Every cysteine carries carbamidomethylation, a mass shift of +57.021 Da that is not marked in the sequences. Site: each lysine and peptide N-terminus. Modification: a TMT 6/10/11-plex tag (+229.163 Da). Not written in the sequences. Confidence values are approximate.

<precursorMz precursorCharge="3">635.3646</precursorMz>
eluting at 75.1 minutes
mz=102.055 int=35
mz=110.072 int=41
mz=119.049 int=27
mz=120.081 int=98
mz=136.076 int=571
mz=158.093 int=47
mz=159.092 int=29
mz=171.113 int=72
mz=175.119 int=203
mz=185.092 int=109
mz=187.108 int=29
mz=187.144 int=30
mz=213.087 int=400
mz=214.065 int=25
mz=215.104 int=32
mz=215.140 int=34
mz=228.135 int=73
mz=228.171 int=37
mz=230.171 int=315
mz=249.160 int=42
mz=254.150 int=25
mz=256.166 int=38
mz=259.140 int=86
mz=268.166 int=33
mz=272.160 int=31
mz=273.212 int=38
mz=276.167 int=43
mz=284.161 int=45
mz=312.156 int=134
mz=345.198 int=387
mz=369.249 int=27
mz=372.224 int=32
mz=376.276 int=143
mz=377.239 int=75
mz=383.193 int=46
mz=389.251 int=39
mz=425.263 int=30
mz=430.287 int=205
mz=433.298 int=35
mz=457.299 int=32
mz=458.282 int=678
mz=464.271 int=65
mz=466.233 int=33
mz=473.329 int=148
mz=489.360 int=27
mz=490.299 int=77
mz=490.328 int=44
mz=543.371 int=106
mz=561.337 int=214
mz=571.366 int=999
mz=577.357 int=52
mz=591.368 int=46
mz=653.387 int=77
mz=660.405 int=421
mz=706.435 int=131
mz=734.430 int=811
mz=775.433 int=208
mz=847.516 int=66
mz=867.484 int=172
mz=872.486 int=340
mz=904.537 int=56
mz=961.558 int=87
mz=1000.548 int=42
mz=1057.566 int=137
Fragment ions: {"175.12": "y1", "276.17": "y2", "389.25": "y3", "490.30": "y4", "561.34": "y5", "660.41": "y6", "775.43": "y7", "872.49": "y8", "1000.55": "y10", "1057.57": "y11", "345.20": "b1", "458.28": "b2", "571.37": "b3", "734.43": "b4", "847.52": "b5", "904.54": "b6", "961.56": "b7", "158.09": "y1-NH3", "259.14": "y2-NH3", "372.22": "y3-NH3", "430.29": "a2", "543.37": "a3", "706.44": "a4", "171.11": "IG internal", "185.09": "PD-CO internal", "187.11": "DV-CO internal", "187.14": "TL-CO internal", "213.09": "PD internal", "215.10": "DV internal", "215.14": "TL internal", "228.14": "IGG internal", "254.15": "VAT-H2O internal", "272.16": "VAT internal", "312.16": "PDV internal", "383.19": "APDV internal", "136.08": "imm(Y)", "230.17": "cleaved tag"}
Peptide matches:
#1 DIIYIGGAPDVATLTR: 0.99
Modified residues: only the fixed ones | Formula: C83[13C]4H143N20[15N]O26 | Theoretical neutral mass: 1903.0618 Da | Bond coverage: 15 of 15 | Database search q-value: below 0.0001 | From protein: Basement membrane-specific heparan sulfate proteoglycan core protein (Hspg2, Q05793) | Protein positions: 3646-3661 | Precursor neutral mass: 1903.072 Da | Order not shown by the fragments: none

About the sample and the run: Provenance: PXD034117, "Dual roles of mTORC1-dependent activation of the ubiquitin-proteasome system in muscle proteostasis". Sample from Mus musculus. Sample details: material: skeletal muscle. Protease used: trypsin. The mass spectrometer used for acquisition was Q Exactive HF.